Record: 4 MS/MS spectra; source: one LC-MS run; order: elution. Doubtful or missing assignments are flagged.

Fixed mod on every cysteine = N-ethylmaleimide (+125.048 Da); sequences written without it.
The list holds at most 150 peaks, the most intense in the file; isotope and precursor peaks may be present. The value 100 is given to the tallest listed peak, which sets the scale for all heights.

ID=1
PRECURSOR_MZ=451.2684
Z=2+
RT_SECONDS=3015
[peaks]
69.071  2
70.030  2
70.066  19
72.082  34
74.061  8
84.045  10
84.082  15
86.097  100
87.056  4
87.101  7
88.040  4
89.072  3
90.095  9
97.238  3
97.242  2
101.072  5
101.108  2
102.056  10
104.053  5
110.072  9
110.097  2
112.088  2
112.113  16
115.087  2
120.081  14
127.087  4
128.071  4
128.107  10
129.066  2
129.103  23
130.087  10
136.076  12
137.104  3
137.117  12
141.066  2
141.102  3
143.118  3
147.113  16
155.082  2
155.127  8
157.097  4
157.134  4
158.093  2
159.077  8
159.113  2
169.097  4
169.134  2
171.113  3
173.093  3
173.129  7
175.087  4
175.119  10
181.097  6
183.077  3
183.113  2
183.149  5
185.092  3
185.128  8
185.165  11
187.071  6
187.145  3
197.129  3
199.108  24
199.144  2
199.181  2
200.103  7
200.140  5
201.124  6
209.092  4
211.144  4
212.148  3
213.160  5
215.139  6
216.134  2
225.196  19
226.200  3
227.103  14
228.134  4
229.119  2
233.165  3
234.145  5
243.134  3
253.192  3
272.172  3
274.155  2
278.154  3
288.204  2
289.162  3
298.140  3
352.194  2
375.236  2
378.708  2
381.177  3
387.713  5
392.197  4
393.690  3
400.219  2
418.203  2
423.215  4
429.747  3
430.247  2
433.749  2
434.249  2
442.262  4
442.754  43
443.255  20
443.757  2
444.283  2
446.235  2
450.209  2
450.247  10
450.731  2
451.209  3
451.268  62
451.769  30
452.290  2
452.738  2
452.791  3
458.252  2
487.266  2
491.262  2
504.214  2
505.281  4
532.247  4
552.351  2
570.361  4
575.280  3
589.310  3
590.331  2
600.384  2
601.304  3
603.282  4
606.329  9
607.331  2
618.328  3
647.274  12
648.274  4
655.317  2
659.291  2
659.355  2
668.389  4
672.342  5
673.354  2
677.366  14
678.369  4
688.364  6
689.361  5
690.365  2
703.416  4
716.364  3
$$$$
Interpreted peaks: 147.113: y1 +K, 234.145: y2 +S, 444.283: y4 +PL, 600.384: y5 +R, 155.082: b1 +[Delta:H(2)C(2)]-Q, 458.252: b3 +FR, 278.154: b4^2 +P, 668.389: b5 +L, 129.103: y1-H2O, 130.087: y1-NH3, 216.134: y2-H2O, 127.087: a1, 274.155: a2, 442.262: p-H2O^2, 442.754: p-NH3^2, 451.268: p^2, 70.066: immonium P, 84.045: immonium Q-NH3, 84.082: immonium K-NH3, 86.097: immonium L/I, 101.072: immonium Q, 101.108: immonium K, 112.088: immonium R-NH3, 120.081: immonium F, 87.101: immonium L/I M+1, 443.255: p-NH3^2 M+1, 443.757: p-NH3^2 M+2, 451.769: p^2 M+1
Peptide call: [Delta:H(2)C(2)]-QFRPLSK
Estimated confidence: long shot

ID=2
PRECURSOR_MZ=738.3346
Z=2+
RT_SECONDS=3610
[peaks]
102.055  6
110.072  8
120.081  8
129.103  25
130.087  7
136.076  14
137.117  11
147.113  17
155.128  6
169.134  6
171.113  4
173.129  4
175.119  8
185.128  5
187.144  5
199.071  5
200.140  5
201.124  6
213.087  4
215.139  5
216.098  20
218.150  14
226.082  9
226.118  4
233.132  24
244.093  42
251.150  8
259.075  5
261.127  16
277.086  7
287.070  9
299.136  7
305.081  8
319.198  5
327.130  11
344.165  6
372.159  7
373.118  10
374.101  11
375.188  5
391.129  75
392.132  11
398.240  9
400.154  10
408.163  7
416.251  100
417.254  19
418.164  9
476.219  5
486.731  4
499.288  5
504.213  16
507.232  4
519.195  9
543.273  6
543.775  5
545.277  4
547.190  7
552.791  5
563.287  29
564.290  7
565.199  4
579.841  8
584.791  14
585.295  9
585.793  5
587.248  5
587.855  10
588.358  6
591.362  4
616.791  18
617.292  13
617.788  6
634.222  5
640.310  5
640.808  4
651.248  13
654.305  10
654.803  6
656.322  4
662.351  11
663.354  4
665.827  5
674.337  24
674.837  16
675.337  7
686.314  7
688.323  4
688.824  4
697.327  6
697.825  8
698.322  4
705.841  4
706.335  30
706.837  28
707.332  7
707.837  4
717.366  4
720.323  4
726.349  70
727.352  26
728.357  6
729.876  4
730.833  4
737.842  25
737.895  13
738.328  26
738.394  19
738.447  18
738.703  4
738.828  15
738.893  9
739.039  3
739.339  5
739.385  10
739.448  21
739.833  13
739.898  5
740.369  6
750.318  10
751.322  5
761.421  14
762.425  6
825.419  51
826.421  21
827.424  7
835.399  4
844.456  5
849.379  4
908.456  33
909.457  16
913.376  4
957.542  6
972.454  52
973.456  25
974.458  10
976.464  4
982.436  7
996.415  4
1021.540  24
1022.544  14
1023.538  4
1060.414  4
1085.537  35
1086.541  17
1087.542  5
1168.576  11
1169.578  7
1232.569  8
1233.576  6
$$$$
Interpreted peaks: 147.113: y1 +K, 218.150: y2 +A, 319.198: y3 +T, 416.251: y4 +P, 563.287: y5 +M[Oxidation], 726.349: y6 +Y, 825.419: y7 +V, 1232.569: y10 +MLM[Dioxidation], 616.791: y10^2, 244.093: b2 +NE, 651.248: b5 +MLM[Dioxidation], 750.318: b6 +V, 913.376: b7 +Y, 1060.414: b8 +M[Oxidation], 129.103: y1-H2O, 130.087: y1-NH3, 200.140: y2-H2O, 201.124: y2-NH3, 398.240: y4-H2O, 499.288: y5-CH4SO, 545.277: y5-H2O, 662.351: y6-CH4SO, 761.421: y7-CH4SO, 1168.576: y10-CH4SO, 584.791: y10-CH4SO^2, 226.082: b2-H2O, 634.222: b5-NH3, 996.415: b8-CH4SO, 216.098: a2, 706.335: p-CH4SO^2, 738.328: p^2, 408.163: internal-MLM[Dioxidation], 507.232: internal-MLM[Dioxidation]V, 102.055: immonium E, 136.076: immonium Y, 417.254: y4 M+1, 564.290: y5 M+1, 585.295: y10-CH4SO^2 M+1, 585.793: y10-CH4SO^2 M+2, 617.292: y10^2 M+1, 617.788: y10^2 M+2, 663.354: y6-CH4SO M+1, 706.837: p-CH4SO^2 M+1, 727.352: y6 M+1, 728.357: y6 M+2, 751.322: b6 M+1, 762.425: y7-CH4SO M+1, 826.421: y7 M+1, 827.424: y7 M+2, 1169.578: y10-CH4SO M+1, 1233.576: y10 M+1
Peptide call: NEMLM[Dioxidation]VYM[Oxidation]PTAK
Estimated confidence: likely
Not ruled out: NEM[Dioxidation]LMVYM[Oxidation]PTAK - long shot
Localization is not certain.
Organism: Drosophila melanogaster

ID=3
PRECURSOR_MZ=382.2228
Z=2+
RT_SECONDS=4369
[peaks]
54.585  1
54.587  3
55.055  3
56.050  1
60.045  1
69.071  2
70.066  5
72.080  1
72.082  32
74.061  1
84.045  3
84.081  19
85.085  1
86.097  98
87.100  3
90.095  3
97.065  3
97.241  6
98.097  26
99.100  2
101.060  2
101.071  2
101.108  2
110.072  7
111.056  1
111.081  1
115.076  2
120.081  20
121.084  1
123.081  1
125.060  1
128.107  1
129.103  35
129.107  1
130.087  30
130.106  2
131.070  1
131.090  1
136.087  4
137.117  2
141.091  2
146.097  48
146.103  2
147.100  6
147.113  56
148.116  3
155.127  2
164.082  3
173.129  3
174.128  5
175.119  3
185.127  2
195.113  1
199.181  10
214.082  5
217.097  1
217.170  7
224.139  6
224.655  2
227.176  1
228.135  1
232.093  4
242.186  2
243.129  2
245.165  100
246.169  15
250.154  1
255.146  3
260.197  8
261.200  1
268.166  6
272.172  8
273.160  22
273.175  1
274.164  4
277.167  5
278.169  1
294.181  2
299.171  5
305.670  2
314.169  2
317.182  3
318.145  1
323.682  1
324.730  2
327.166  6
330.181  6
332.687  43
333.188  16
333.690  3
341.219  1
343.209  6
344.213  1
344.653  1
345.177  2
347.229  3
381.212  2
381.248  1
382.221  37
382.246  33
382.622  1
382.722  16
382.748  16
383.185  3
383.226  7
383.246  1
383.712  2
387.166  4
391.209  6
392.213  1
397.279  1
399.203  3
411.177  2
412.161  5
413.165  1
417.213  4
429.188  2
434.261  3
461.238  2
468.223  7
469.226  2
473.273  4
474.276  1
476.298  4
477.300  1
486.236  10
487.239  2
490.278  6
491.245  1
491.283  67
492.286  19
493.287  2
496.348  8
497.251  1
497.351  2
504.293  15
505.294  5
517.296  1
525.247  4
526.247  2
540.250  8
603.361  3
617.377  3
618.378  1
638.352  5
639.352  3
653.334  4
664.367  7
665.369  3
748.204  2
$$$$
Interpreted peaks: 147.113: y1 +K, 260.197: y2 +I, 347.229: y3 +S, 434.261: y4 +S, 491.283: y5 +G, 638.352: y6 +F, 273.160: b2 +[Delta:H(2)C(2)]-VF, 330.181: b3 +G, 417.213: b4 +S, 129.103: y1-H2O, 130.087: y1-NH3, 242.186: y2-H2O, 473.273: y5-H2O, 255.146: b2-H2O, 399.203: b4-H2O, 486.236: b5-H2O, 98.097: a1, 245.165: a2, 382.221: p^2, 214.082: internal-GSS-H2O, 232.093: internal-GSS, 345.177: internal-GSSI, 60.045: immonium S, 72.082: immonium V, 84.081: immonium K-NH3, 86.097: immonium L/I, 101.108: immonium K, 120.081: immonium F, 85.085: immonium K-NH3 M+1, 87.100: immonium L/I M+1, 99.100: a1 M+1, 121.084: immonium F M+1, 130.106: y1-H2O M+1, 131.090: y1-NH3 M+1, 148.116: y1 M+1, 246.169: a2 M+1, 261.200: y2 M+1, 274.164: b2 M+1, 382.722: p^2 M+1, 383.226: p^2 M+2, 474.276: y5-H2O M+1, 487.239: b5-H2O M+1, 492.286: y5 M+1, 493.287: y5 M+2, 639.352: y6 M+1
Peptide call: [Delta:H(2)C(2)]-VFGSSIK
Estimated confidence: likely

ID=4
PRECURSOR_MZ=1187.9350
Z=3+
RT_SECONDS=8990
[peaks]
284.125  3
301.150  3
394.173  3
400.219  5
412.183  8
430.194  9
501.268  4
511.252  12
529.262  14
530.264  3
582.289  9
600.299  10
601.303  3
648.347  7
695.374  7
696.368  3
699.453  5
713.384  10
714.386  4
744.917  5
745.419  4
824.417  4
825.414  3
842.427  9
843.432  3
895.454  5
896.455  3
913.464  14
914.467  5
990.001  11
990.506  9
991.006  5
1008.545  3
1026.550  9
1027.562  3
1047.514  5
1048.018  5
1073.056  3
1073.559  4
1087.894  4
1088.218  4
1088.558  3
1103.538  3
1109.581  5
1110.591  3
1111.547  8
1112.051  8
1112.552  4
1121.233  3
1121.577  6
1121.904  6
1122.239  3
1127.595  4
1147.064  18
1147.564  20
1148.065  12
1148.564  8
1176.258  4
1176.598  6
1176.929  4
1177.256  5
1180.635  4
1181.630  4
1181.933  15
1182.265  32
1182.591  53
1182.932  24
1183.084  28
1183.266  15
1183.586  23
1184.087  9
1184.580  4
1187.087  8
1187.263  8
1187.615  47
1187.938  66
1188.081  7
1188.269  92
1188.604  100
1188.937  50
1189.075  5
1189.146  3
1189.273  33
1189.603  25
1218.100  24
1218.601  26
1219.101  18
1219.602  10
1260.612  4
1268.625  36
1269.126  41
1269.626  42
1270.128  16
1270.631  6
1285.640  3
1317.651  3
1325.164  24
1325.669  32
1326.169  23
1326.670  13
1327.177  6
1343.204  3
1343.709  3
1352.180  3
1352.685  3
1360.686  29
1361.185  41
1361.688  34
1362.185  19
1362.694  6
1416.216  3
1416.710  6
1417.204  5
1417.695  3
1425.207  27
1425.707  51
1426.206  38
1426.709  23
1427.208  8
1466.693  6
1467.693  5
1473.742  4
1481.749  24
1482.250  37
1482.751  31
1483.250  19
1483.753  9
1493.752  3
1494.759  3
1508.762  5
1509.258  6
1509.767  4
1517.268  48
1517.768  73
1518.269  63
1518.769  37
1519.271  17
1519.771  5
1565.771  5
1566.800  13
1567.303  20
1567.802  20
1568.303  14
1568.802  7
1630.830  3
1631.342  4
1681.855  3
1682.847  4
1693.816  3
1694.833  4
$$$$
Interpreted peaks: 699.453: y6, 744.917: y12^2, 990.001: y17^2, 1047.514: y18^2 +D, 1111.547: y19^2 +Q, 1147.064: y20^2 +A, 1218.100: y22^2 +AA, 1268.625: y23^2 +T, 1325.164: y24^2 +L, 1360.686: y25^2 +A, 1425.207: y26^2 +E, 1481.749: y27^2 +L, 1517.268: y28^2 +A, 1566.800: y29^2 +V, 1630.830: y30^2 +Q, 1121.233: y31^3 +T, 430.194: b4, 529.262: b5 +V, 600.299: b6 +A, 713.384: b7 +L, 842.427: b8 +E, 913.464: b9 +A, 1026.550: b10 +L, 1127.595: b11 +T, 1352.180: y25-NH3^2, 1508.762: y28-NH3^2, 284.125: b3-H2O, 412.183: b4-H2O, 511.252: b5-H2O, 582.289: b6-H2O, 695.374: b7-H2O, 824.417: b8-H2O, 895.454: b9-H2O, 1008.545: b10-H2O, 1109.581: b11-H2O, 1565.771: b16-H2O, 501.268: a5, 1181.933: p-H2O^3, 1187.938: p^3, 301.150: internal-ATQ, 400.219: internal-ATQV, 530.264: b5 M+1, 601.303: b6 M+1, 714.386: b7 M+1, 745.419: y12^2 M+1, 825.414: b8-H2O M+1, 843.432: b8 M+1, 896.455: b9-H2O M+1, 914.467: b9 M+1, 990.506: y17^2 M+1, 991.006: y17^2 M+2, 1027.562: b10 M+1, 1048.018: y18^2 M+1, 1110.591: b11-H2O M+1, 1112.051: y19^2 M+1, 1112.552: y19^2 M+2, 1121.577: y31^3 M+1, 1121.904: y31^3 M+2, 1122.239: y31^3 M+3, 1147.564: y20^2 M+1, 1148.065: y20^2 M+2, 1148.564: y20^2 M+3, 1182.265: p-H2O^3 M+1, 1182.591: p-H2O^3 M+2, 1182.932: p-H2O^3 M+3, 1188.269: p^3 M+1, 1188.604: p^3 M+2, 1188.937: p^3 M+3, 1218.601: y22^2 M+1, 1219.101: y22^2 M+2, 1219.602: y22^2 M+3, 1269.126: y23^2 M+1, 1269.626: y23^2 M+2, 1270.128: y23^2 M+3, 1325.669: y24^2 M+1, 1326.169: y24^2 M+2, 1326.670: y24^2 M+3, 1352.685: y25-NH3^2 M+1, 1361.185: y25^2 M+1, 1361.688: y25^2 M+2, 1362.185: y25^2 M+3, 1425.707: y26^2 M+1, 1426.206: y26^2 M+2, 1426.709: y26^2 M+3, 1482.250: y27^2 M+1, 1482.751: y27^2 M+2, 1483.250: y27^2 M+3, 1509.258: y28-NH3^2 M+1, 1509.767: y28-NH3^2 M+2, 1517.768: y28^2 M+1, 1518.269: y28^2 M+2, 1518.769: y28^2 M+3, 1567.303: y29^2 M+1, 1567.802: y29^2 M+2, 1568.303: y29^2 M+3, 1631.342: y30^2 M+1
Peptide call: Q[Deamidated]ATQVALEALTAAAQDNSSSDEKFRNDLLNIAR
Estimated confidence: very likely
Calculated mass: 3560.7707 Da | Bonds covered: 16 of 32 | Organism: Drosophila melanogaster

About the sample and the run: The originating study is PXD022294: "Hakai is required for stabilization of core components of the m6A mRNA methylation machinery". The sample was obtained from Drosophila melanogaster. Experimental condition: strain: S2R+; material: cells; silac mix: Hakai knockdown (heavy) vs lacZ control knockdown (light), forward. Protease for the digest: trypsin. Mass spectrometer: Q Exactive Plus. Fragmentation method: HCD.